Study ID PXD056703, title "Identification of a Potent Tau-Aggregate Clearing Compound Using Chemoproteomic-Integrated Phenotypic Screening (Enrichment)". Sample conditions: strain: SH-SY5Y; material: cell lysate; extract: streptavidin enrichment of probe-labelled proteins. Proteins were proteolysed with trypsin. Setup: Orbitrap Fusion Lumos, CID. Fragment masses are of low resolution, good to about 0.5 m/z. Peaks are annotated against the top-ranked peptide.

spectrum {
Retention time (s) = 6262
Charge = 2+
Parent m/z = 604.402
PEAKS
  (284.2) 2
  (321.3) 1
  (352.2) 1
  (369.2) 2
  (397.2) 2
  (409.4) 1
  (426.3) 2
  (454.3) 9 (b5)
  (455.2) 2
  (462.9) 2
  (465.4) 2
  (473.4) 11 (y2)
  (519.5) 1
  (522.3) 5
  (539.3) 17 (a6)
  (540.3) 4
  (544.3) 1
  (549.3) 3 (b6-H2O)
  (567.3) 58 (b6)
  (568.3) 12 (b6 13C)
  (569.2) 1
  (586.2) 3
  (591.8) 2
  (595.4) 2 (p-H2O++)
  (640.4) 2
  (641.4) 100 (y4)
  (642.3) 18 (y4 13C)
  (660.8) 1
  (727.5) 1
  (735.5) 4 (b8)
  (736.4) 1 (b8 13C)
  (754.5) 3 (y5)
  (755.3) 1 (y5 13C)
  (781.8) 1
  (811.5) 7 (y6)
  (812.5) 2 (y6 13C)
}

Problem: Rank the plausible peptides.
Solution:
#1 LGLLGLPAPK[TMT6plex]: 0.99

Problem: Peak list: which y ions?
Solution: y2, y4, y5 and y6.

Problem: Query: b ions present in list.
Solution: b5, b6 and b8.

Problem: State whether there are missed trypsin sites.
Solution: Zero.